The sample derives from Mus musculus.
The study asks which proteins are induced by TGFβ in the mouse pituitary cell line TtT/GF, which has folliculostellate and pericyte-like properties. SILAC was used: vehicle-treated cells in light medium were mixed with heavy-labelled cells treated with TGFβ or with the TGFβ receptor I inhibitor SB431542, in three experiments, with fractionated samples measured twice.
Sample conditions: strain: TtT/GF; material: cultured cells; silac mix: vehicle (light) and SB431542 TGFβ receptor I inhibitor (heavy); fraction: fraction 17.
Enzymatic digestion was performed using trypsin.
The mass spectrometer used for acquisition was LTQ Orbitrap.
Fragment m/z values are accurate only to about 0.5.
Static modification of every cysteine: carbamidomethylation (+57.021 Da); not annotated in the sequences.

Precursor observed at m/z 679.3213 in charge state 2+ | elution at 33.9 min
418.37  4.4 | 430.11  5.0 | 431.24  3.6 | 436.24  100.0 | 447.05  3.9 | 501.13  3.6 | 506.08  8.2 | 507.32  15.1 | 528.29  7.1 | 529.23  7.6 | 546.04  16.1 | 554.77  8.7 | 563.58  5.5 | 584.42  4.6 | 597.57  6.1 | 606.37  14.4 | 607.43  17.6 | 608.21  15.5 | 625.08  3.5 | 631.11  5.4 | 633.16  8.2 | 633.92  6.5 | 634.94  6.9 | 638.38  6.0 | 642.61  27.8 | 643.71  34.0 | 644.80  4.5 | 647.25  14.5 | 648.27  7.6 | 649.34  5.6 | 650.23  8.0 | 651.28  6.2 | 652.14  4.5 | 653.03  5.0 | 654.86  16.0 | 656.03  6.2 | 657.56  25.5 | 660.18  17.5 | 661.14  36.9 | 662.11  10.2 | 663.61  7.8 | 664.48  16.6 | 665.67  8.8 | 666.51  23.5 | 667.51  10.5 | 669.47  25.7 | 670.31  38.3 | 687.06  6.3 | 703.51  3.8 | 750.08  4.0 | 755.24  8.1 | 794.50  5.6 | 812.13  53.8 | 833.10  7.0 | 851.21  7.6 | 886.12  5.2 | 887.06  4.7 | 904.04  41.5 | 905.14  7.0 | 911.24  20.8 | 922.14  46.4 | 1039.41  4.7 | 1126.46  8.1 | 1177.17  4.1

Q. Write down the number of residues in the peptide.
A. 13 residues.

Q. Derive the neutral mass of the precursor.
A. 1356.628 Da, where the mass equals 2 times (m/z − 1.00728).

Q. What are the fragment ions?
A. {"430.11": "b4-NH3", "436.24": "y4", "447.05": "b4", "507.32": "y5", "529.23": "b5-NH3", "546.04": "b5", "554.77": "y11-H2O^2+", "563.58": "y11^2+", "670.31": "p-H2O^2+", "750.08": "b7", "755.24": "y7", "812.13": "y8", "833.10": "b8-H2O", "851.21": "b8", "911.24": "y9", "922.14": "b9", "1039.41": "y10", "1126.46": "y11"}

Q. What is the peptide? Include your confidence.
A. CASQVGM(+15.99)TAPGTR(+6.02)
Estimated confidence: 99%